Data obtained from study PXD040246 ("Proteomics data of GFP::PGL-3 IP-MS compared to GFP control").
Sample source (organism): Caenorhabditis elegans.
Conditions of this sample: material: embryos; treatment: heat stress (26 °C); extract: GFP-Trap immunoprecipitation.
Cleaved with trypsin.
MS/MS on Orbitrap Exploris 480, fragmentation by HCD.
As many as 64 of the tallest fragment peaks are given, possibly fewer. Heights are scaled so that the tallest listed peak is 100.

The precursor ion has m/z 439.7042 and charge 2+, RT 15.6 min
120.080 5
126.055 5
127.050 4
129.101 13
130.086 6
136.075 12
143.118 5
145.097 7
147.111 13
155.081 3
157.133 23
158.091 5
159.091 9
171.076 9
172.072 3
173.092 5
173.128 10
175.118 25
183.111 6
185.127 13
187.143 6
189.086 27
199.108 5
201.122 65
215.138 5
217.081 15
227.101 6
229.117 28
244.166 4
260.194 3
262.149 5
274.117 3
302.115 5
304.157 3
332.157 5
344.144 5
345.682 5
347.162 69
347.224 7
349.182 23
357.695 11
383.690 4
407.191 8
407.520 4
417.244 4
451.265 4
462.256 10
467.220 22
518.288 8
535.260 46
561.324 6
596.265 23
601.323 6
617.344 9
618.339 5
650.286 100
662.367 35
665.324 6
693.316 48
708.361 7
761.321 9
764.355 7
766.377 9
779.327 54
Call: VEDWSSR (99%)
Mods: none
Intensity explained: 42%
Backbone bonds with an ion: 6 of 6
Source protein: Hepatocyte growth factor-regulated tyrosine kinase substrate (hgrs-1, Q17796)
Residues: 333-339
Protein's organism: Caenorhabditis elegans
Observed mass: 877.394 Da
Stretches of unproven order: none
Peaks accounted for: 158.091 y1-NH3, 159.091 imm W, 175.118 y1, 201.122 a2, 229.117 b2, 262.149 y2, 274.117 internal-WS, 302.115 internal-DW, 332.157 y3-NH3, 344.144 b3, 349.182 y3, 535.260 y4, 650.286 y5, 761.321 y6-H2O, 779.327 y6